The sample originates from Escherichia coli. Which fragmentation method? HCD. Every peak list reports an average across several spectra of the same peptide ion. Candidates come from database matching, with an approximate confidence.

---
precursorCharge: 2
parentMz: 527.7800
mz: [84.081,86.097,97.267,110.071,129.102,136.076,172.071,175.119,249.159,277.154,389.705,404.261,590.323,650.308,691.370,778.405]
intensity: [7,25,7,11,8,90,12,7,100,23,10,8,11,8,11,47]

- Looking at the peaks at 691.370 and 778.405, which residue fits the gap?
  The interval measures 87.035 and matches serine (S), residue mass 87.032.

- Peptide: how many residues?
  9 residues long.

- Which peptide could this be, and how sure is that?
  YLSTGETRK
Certainty: confident, 99%
Alternative assignments: none

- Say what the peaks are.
  84.081: immonium K-NH3
86.097: immonium L/I
129.102: y1-H2O
136.076: immonium Y
249.159: a2
277.154: b2
389.705: y7++
404.261: y3
590.323: y5
691.370: y6
778.405: y7

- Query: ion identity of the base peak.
  Ion: a2. m/z: 249.159. Corresponds to the first 2 residues (YL), charge 1+, minus CO.

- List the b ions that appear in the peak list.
  b2.

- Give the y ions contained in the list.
  y3, y5, y6 and y7.

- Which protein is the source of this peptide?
  ABC transporter ATP-binding protein ModF (modF, P31060), residues 135 to 143.